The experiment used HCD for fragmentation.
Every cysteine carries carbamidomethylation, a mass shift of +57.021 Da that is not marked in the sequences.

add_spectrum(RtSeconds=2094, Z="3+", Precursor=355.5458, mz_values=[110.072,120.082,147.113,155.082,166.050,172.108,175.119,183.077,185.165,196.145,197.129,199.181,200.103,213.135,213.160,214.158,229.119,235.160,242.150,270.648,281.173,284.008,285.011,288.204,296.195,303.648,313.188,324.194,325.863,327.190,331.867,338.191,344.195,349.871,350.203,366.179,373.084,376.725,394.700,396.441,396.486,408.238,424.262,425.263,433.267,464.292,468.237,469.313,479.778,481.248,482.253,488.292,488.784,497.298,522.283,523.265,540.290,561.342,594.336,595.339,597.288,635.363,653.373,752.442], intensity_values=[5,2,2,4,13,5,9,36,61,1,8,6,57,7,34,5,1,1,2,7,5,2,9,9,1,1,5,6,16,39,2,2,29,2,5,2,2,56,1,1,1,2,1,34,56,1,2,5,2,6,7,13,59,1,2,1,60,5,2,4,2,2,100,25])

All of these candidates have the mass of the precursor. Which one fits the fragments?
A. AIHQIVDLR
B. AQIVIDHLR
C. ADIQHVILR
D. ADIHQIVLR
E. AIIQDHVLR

B, AQIVIDHLR.

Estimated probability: 99%
Peak annotations: {"110.072": "immonium H", "172.108": "a2", "175.119": "y1", "183.077": "b2-NH3", "185.165": "internal-IV-CO", "200.103": "b2", "213.135": "y3++", "213.160": "internal-IV", "229.119": "internal-ID", "242.150": "internal-QI", "270.648": "y4++", "288.204": "y2", "313.188": "b3", "327.190": "y5++", "331.867": "y8+++", "349.871": "parent-NH3+++", "366.179": "internal-IDH", "376.725": "y6++", "408.238": "y3-NH3", "424.262": "y7-H2O++", "425.263": "y3", "433.267": "y7++", "488.292": "y8-H2O++", "488.784": "y8-NH3++", "497.298": "y8++", "522.283": "y4-H2O", "523.265": "y4-NH3", "540.290": "y4", "635.363": "y5-H2O", "653.373": "y5", "752.442": "y6"}